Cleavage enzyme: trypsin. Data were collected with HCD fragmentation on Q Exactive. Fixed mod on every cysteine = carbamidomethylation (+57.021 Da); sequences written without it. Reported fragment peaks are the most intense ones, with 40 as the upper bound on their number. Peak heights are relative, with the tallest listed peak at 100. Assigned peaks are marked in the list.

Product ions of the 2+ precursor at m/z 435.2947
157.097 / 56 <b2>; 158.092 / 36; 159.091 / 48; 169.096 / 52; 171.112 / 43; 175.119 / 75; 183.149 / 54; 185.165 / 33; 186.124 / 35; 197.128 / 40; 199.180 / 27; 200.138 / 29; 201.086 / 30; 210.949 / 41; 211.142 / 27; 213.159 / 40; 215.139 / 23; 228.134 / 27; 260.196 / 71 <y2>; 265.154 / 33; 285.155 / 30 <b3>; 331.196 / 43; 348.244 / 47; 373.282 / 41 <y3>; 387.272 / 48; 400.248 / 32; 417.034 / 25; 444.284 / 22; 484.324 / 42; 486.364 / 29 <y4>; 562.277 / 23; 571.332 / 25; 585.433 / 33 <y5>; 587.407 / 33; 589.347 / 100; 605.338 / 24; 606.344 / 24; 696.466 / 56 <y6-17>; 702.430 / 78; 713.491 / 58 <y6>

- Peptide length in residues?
  8 residues in total.

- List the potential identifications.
  GVQVLILK (very high)

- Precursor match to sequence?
  We calculate m/z 435.2946, so the error is +0.3 ppm.

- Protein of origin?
  Riboflavin biosynthesis protein RibD (ribD, O66534), residues 261 to 268.

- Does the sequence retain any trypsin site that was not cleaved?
  None.

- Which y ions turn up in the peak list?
  y2, y3, y4, y5 and y6.